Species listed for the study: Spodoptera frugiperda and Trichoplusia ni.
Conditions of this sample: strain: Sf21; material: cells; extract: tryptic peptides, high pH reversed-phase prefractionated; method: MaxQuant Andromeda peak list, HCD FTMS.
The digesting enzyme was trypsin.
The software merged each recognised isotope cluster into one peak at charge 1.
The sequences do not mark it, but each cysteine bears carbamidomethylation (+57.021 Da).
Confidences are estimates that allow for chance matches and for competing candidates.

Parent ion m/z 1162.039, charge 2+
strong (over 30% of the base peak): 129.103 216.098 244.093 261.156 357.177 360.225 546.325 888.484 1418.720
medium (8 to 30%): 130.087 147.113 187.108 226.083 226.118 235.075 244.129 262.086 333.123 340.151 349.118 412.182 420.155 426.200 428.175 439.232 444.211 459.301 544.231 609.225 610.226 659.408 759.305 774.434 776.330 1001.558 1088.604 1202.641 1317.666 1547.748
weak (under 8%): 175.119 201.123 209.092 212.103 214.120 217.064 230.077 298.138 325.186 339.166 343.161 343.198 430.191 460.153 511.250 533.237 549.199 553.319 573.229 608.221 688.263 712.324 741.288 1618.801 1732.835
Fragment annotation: 244.093 b2; 261.156 y2; 546.325 y5; 360.225 y3; 357.177 b3; 888.484 y8; 1418.720 y13; 216.098 a2; 129.103 y1-H2O; 659.408 y6; 147.113 y1; 459.301 y4; 226.083 b2-H2O; 349.118 internal-SM[Oxidation]N; 420.155 internal-SM[Oxidation]NA; 235.075 internal-SM[Oxidation]; 1547.748 y14; 1317.666 y12; 1202.641 y11; 774.434 y7; 1088.604 y10; 759.305 b7-NH3; 244.129 y2-NH3; 444.211 b4; 262.086 internal-M[Oxidation]N; 130.087 y1-NH3; 340.151 b3-NH3; 426.200 b4-H2O; 333.123 internal-M[Oxidation]NA; 1001.558 y9; 776.330 b7; 187.108 internal-SV; 201.123 internal-IS; 573.229 b5-H2O; 214.120 internal-VN; 712.324 b7-CH4SO; 1618.801 y15; 343.161 internal-IND; 230.077 internal-DN; 1732.835 y16; 339.166 b3-H2O; 430.191 internal-DNSI; 217.064 internal-SM[Oxidation]-H2O; 688.263 b6-NH3; 343.198 y3-NH3
Rank 1: NEISM[Oxidation]NAETDNSINDISVVNK
Posterior probability: 0.99
Not ruled out: none
Bonds covered: 19 of 20 | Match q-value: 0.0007